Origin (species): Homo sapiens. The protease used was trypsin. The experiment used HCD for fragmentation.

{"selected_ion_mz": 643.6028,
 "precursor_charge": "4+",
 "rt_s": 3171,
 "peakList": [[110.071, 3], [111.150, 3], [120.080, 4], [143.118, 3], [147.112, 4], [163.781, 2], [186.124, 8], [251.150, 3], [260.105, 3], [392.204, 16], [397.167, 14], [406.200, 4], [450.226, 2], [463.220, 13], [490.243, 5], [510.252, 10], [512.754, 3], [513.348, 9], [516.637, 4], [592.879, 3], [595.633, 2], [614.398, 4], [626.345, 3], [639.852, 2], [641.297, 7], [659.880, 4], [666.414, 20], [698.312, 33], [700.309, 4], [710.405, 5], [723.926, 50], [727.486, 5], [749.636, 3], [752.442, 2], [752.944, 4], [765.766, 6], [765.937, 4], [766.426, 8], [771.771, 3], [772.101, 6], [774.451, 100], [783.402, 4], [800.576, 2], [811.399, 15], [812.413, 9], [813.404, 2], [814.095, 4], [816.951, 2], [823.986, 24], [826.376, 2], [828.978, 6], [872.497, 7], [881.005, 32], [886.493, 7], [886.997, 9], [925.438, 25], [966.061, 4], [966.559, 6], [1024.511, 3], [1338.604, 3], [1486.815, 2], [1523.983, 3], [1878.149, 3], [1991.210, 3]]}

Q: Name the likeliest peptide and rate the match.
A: VC[+57.0215]HLMGINVTDFTRSILTPRIK (confidence 0.99)

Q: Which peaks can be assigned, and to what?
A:
immonium H: 110.071
immonium F: 120.080
y1: 147.112
int. HL: 251.150
b2: 260.105
b3: 397.167
b7^2: 406.200
b8^2: 463.220
b4: 510.252
b9^2: 512.754
y4: 513.348
y13^3: 516.637
y10^2: 592.879
y5: 614.398
b5: 641.297
y11^2: 666.414
b6: 698.312
y12^2: 723.926
y6: 727.486
y13-NH3^2: 765.937
y13^2: 774.451
a7: 783.402
b7: 811.399
y14^2: 823.986
y15-NH3^2: 872.497
y15^2: 881.005
b8: 925.438
y17^2: 966.061
y17^2 isotope: 966.559
b9: 1024.511

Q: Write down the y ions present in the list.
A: y1, y4, y5, y6, y10, y11, y12, y13, y14, y15 and y17.